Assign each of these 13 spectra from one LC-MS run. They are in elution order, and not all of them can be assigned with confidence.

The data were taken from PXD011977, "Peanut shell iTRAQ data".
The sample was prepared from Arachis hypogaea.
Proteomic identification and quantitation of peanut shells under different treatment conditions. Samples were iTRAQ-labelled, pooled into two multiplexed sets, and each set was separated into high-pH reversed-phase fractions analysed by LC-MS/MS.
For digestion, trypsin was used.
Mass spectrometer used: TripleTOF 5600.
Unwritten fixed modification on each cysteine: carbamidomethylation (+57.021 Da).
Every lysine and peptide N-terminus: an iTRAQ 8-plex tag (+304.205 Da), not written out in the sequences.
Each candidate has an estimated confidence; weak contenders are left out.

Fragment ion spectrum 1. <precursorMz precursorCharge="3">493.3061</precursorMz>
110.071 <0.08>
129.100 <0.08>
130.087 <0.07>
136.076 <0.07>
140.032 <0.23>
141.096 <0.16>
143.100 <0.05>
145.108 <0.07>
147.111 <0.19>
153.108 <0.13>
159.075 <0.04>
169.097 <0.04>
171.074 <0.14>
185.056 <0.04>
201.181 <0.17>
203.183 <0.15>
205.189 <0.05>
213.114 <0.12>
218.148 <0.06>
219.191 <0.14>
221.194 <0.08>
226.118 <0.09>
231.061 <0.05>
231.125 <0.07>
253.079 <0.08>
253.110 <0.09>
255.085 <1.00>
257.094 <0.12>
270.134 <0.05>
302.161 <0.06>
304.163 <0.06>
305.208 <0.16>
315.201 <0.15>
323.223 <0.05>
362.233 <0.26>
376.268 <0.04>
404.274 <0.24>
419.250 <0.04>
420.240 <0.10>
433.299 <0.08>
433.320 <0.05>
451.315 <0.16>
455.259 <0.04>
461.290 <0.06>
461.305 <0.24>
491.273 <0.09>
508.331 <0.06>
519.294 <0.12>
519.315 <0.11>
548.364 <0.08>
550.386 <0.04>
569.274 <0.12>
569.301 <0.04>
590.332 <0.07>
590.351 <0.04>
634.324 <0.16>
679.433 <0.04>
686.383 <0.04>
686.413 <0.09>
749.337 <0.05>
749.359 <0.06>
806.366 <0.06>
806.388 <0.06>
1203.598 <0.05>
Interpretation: DAVIGAVPK
How sure: 90%
Lower-ranked matches: GVPQIEVK [5%]
The evidence is split between these peptides.
Molecular formula: C53[13C]14H116N16[15N]2O18
Bond coverage: 5 of 8
Stretches of unproven order: I4-V7
Peaks accounted for for the first candidate:
mz,ion
305.21,whole tag
420.24,b1
433.30,y1-H2O
451.32,y1
491.27,b2
548.36,y2
590.35,b3

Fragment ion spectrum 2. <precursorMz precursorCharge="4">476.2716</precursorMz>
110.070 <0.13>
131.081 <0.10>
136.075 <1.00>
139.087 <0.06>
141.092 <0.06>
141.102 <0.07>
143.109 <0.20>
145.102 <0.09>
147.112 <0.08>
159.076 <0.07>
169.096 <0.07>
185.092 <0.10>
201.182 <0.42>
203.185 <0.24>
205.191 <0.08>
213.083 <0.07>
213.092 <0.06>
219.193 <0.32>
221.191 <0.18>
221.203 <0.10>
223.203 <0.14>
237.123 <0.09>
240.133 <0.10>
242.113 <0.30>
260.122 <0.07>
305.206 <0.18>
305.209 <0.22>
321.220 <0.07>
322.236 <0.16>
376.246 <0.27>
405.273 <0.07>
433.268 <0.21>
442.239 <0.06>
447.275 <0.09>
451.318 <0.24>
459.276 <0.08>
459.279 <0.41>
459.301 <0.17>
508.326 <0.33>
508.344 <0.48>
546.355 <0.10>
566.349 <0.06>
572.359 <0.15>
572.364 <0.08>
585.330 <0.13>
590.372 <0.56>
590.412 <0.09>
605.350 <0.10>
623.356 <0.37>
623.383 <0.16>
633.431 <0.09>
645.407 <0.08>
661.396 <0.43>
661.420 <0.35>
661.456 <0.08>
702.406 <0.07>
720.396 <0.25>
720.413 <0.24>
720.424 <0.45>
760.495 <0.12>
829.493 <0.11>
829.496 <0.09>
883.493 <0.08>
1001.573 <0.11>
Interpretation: unknown

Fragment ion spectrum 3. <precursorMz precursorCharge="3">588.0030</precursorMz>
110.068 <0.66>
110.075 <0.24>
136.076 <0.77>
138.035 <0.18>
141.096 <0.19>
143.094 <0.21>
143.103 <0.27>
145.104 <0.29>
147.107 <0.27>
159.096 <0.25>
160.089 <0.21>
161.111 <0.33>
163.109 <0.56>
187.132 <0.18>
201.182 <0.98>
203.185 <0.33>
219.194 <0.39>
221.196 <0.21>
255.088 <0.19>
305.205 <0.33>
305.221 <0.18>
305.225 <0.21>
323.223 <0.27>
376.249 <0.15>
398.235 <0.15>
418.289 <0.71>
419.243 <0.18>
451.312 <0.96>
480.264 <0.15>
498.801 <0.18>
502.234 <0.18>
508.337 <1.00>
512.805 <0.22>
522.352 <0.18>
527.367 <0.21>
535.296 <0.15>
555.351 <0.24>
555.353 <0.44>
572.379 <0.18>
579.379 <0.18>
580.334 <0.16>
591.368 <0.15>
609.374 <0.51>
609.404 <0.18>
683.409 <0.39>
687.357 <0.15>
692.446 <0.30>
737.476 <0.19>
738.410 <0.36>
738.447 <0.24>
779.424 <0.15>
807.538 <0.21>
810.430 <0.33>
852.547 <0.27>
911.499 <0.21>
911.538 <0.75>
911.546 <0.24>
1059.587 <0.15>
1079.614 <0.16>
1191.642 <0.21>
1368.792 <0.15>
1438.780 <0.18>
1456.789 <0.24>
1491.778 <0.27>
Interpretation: LHQLDIETGK
How sure: 99%
Molecular formula: C64[13C]14H132N20[15N]2O23
Bond coverage: 8 of 9
Stretches of unproven order: L4-D5
Peaks accounted for:
mz,ion
110.07,imm(H)
305.21,y3++
418.29,b1
451.31,y1
508.34,y2
512.81,b6++
527.37,a2
555.35,b2
591.37,y3-H2O
609.37,y3
683.41,b3
738.45,y4
911.54,b5
1079.61,y7

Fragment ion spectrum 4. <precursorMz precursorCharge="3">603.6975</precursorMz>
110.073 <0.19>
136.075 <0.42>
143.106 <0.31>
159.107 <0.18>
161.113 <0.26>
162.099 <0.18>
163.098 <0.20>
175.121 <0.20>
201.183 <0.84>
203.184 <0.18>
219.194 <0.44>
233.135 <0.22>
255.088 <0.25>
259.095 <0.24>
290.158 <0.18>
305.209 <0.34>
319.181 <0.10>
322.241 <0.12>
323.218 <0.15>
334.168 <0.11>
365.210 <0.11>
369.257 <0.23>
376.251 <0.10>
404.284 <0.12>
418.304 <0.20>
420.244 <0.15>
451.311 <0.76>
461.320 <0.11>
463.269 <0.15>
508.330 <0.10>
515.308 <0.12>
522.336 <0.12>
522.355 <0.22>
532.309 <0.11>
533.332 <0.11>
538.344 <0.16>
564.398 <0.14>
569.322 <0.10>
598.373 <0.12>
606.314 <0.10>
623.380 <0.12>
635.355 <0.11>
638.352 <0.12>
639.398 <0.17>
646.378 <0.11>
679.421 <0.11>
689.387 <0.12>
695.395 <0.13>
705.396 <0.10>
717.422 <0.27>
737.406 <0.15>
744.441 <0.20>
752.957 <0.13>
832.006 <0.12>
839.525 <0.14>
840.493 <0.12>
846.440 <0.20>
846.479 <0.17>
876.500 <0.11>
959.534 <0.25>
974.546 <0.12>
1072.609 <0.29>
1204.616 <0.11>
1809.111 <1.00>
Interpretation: KLIEANPLFR
How sure: 99%
Molecular formula: C70[13C]14H141N21[15N]2O20
Bond coverage: 8 of 9
Stretches of unproven order: P7-L8
Peaks accounted for:
mz,ion
175.12,y1
305.21,whole tag
369.26,b1++
515.31,y4-NH3
532.31,y4
538.34,b4-NH3++
639.40,b6++
646.38,y5
679.42,b7-NH3++
717.42,y6
744.44,b8++
846.44,y7
959.53,y8
1072.61,y9
1809.11,precursor

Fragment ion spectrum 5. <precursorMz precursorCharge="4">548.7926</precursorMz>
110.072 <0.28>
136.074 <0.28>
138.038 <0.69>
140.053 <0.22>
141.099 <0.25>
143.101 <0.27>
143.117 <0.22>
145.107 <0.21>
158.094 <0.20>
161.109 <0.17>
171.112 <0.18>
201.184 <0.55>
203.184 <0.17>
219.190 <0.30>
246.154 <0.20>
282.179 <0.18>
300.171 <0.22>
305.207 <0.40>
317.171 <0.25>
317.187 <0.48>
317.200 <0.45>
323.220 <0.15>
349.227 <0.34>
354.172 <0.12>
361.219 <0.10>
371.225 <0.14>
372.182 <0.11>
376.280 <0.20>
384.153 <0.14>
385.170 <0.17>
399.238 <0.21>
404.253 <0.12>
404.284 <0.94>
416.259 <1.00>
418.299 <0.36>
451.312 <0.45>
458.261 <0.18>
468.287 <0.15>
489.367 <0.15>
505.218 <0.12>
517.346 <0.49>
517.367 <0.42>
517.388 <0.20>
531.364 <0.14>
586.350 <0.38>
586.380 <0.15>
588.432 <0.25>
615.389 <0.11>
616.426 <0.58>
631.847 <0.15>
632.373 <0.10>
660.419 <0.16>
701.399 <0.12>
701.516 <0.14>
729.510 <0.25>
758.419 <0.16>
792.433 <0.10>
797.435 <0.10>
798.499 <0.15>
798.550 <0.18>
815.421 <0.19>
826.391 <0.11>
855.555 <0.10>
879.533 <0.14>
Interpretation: unassigned

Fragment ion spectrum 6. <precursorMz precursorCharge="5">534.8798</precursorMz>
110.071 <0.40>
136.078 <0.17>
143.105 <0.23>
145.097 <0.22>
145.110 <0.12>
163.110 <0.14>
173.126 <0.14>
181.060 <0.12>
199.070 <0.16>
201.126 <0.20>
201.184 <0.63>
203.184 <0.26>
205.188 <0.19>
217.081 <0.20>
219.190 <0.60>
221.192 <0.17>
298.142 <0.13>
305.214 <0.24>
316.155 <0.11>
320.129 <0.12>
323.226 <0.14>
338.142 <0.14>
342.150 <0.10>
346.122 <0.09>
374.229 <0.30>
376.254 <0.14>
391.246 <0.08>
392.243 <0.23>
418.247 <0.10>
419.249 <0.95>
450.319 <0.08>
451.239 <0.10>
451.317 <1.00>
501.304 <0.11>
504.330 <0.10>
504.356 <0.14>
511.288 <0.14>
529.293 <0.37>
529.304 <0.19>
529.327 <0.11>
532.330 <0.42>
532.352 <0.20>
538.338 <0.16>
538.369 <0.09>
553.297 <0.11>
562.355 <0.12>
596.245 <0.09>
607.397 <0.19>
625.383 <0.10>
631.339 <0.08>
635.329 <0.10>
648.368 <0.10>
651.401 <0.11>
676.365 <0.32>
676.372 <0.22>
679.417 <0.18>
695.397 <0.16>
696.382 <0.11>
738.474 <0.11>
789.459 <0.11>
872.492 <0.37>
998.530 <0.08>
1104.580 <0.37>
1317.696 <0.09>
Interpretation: SHFLTVDLNTDEVSIDEK
How sure: 90%
Molecular formula: C103[13C]14H188N28[15N]2O40
Bond coverage: 7 of 17
Stretches of unproven order: T5-D7, L8-I15, D16-E17
Peaks accounted for:
mz,ion
110.07,imm(H)
298.14,int(TVD-H2O)
305.21,whole tag
316.16,int(TVD)
346.12,int(TDE)
392.24,b1
451.32,y1
501.30,a2
511.29,b2-H2O
529.30,b2
553.30,y7-H2O++
562.36,y2-H2O
648.37,a3
676.37,b3
695.40,y3
789.46,b4
872.49,b5-H2O
1104.58,b7
Likely co-fragmented peptide: NLFFDGADSELSSK [z=4] - y3 625.38, b3 679.42, y4 738.47, b6 998.53

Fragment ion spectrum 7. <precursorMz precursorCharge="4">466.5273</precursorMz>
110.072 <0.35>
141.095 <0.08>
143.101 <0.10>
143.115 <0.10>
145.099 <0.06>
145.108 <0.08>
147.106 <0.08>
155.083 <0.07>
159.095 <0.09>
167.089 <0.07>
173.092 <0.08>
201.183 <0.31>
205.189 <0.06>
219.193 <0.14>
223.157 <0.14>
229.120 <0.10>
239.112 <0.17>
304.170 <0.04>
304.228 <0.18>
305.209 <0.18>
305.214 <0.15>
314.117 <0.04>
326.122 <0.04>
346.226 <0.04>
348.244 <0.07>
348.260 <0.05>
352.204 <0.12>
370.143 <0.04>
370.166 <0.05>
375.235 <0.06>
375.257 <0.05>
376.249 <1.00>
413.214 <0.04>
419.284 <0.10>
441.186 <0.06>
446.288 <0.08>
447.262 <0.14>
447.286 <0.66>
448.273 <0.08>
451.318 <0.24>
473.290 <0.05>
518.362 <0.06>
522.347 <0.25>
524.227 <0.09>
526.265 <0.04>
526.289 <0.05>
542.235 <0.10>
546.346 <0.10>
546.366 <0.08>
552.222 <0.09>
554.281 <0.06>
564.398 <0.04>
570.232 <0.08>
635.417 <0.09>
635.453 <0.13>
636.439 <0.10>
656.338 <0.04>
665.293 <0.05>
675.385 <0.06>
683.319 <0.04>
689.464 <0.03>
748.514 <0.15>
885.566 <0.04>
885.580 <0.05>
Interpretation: AAVEAMTHILAK
How sure: 99%
Molecular formula: C69[13C]14H143N21[15N]2O22S
Bond coverage: 9 of 11
Stretches of unproven order: A5-T7
Peaks accounted for:
mz,ion
110.07,imm(H)
229.12,int(VE)
239.11,int(TH)
305.21,whole tag
348.26,a1
376.25,b1
419.28,a2
441.19,int(AMTH)
447.29,b2
451.32,y1
518.36,a3
522.35,y2
546.35,b3
635.45,y3
675.39,b4
748.51,y4
885.58,y5

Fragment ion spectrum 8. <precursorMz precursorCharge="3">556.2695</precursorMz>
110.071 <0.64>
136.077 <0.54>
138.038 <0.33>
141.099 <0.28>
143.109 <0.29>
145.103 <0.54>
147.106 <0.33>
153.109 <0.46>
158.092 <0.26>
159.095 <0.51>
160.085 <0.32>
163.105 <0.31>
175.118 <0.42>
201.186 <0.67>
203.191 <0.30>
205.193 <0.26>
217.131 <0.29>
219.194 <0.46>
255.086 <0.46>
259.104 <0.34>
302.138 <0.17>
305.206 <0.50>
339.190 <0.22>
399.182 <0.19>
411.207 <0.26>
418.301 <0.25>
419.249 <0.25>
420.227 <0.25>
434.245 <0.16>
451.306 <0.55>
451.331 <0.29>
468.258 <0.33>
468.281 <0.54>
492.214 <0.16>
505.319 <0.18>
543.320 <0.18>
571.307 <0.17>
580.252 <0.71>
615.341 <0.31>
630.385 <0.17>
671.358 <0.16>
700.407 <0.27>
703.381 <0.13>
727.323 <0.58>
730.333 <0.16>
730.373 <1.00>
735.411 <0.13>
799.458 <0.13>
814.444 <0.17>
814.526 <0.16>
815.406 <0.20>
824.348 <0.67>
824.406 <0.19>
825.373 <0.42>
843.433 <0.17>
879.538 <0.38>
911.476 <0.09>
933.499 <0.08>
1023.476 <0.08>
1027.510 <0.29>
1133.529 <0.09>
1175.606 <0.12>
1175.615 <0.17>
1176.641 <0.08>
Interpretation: YFDLPFCSTGR
How sure: 98%
Molecular formula: C69[13C]7H111N18[15N]O21S
Bond coverage: 8 of 10
Stretches of unproven order: S8-G10
Peaks accounted for:
mz,ion
136.08,imm(Y)
158.09,y1-NH3
175.12,y1
420.23,y4
468.28,b1
580.25,y5
615.34,b2
727.32,y6
730.37,b3
824.35,y7
843.43,b4

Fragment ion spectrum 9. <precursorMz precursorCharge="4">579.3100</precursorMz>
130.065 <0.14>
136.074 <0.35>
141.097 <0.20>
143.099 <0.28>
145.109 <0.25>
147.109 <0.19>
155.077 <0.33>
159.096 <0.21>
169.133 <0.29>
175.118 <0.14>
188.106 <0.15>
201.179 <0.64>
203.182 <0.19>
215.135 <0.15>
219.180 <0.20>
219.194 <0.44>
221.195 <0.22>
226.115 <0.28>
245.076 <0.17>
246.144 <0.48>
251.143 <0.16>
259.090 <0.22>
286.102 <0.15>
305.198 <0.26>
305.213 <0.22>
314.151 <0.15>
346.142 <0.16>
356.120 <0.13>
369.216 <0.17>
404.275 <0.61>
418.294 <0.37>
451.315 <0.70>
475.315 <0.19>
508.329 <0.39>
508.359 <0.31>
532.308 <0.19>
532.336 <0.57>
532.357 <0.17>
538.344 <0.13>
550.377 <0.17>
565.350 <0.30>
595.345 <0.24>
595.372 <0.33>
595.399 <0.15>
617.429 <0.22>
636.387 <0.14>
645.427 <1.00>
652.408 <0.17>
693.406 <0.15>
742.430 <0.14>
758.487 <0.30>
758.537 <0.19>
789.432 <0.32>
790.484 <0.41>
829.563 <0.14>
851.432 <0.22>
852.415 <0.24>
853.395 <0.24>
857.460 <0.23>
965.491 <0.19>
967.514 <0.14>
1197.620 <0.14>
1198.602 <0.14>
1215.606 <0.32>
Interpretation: VWM(ox)DLYSIPVPGAGGK
How sure: 98%
Molecular formula: C93[13C]14H168N24[15N]2O28S
Bond coverage: 10 of 15
Stretches of unproven order: W2-M3, Y6-S7, I8-P11
Peaks accounted for:
mz,ion
136.07,imm(Y)
226.12,int(PGA)
305.21,whole tag
404.28,b1
451.32,y1
508.33,y2
565.35,y3
636.39,y4
693.41,y5
789.43,y13++
852.42,b4
965.49,b5
1215.61,b7
Likely co-fragmented peptide: LGGLLAEASSEEDFSGK [z=4] - b2 475.32, b3 532.34, y4 742.43, b5 758.49, y5 857.46

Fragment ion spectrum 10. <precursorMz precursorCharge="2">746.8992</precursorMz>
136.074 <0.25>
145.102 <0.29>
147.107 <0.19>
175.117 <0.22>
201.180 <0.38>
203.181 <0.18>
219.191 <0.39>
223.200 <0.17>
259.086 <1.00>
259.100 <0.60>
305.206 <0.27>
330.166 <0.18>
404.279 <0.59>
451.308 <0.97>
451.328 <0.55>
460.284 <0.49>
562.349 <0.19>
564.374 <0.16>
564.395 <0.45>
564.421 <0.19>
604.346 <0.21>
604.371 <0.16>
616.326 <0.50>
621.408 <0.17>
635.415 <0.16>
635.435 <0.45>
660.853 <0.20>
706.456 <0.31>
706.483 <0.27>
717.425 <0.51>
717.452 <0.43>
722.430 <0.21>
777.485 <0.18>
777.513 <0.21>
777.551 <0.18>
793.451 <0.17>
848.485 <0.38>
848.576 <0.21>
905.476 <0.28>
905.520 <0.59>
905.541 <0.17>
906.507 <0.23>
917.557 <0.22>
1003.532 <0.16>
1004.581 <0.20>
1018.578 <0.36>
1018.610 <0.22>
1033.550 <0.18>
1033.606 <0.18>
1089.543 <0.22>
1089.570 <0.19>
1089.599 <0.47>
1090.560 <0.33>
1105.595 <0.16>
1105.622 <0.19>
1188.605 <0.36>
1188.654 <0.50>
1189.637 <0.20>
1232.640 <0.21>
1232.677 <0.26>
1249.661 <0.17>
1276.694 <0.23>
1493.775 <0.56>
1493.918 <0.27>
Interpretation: no confident match

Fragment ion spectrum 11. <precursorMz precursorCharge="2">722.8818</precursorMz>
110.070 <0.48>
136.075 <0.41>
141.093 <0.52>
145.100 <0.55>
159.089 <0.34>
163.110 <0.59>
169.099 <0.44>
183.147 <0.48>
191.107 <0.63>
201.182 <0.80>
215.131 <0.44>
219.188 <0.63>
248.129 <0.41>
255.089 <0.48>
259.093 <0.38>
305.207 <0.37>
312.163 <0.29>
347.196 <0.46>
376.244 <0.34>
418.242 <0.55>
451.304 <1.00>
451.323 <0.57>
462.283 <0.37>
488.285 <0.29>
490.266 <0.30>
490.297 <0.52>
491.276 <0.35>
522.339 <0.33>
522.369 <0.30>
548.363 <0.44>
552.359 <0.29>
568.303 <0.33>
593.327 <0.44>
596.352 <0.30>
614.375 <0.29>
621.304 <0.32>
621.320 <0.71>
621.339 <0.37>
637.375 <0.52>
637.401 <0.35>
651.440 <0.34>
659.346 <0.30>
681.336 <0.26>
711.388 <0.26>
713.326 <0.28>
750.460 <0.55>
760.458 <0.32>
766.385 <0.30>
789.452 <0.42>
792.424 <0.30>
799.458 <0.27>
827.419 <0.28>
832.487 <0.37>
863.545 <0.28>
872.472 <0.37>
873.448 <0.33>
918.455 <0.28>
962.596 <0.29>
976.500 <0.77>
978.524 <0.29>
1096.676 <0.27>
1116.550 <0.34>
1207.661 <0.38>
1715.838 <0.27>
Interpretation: none found

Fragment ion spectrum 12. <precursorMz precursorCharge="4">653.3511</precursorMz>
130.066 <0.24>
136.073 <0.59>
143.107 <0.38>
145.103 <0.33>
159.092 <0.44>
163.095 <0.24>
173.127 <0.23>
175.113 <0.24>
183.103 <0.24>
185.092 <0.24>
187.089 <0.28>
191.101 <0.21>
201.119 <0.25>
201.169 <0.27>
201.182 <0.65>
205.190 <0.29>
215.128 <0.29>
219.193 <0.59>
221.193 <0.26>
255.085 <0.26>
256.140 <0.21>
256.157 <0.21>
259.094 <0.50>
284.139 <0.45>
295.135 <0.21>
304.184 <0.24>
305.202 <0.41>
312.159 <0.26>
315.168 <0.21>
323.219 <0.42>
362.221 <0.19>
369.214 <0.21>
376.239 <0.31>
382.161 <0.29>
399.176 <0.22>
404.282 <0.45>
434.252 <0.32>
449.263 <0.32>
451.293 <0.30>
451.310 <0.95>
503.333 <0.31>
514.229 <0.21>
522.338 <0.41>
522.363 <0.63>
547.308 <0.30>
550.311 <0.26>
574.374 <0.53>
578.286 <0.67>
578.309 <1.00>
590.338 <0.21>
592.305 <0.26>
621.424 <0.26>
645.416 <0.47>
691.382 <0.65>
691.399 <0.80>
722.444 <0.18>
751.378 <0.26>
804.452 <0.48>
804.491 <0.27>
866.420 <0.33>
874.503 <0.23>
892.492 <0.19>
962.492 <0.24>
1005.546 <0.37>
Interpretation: GSEILSNLTVGTPWETVAK
How sure: 99%
Molecular formula: C103[13C]14H192N28[15N]2O36
Bond coverage: 10 of 18
Stretches of unproven order: S6-N7, L8-E15
Peaks accounted for:
mz,ion
159.09,imm(W)
315.17,int(LSN)
362.22,b1
449.26,b2
451.31,y1
514.23,int(TPWE)
522.36,y2
550.31,a3
578.31,b3
621.42,y3
691.40,b4
722.44,y4
804.49,b5
1005.55,b7

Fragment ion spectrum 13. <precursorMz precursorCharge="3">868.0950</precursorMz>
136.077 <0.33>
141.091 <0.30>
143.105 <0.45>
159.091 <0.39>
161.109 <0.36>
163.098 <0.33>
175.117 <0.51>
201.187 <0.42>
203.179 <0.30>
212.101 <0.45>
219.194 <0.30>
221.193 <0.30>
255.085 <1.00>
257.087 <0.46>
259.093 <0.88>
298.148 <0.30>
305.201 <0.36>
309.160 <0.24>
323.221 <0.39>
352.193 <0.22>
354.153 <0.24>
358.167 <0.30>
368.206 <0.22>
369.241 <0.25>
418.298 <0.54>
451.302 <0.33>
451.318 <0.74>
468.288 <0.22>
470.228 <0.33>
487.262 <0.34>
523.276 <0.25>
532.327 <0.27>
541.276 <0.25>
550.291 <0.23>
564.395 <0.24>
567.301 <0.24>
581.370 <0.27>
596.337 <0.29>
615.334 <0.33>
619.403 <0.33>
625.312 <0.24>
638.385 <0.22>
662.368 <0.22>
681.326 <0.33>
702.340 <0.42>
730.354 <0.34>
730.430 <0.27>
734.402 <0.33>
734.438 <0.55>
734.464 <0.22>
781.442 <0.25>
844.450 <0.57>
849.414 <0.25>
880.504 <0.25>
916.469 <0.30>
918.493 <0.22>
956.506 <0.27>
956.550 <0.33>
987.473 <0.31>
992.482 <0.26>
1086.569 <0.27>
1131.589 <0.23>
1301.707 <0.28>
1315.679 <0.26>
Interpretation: no confident match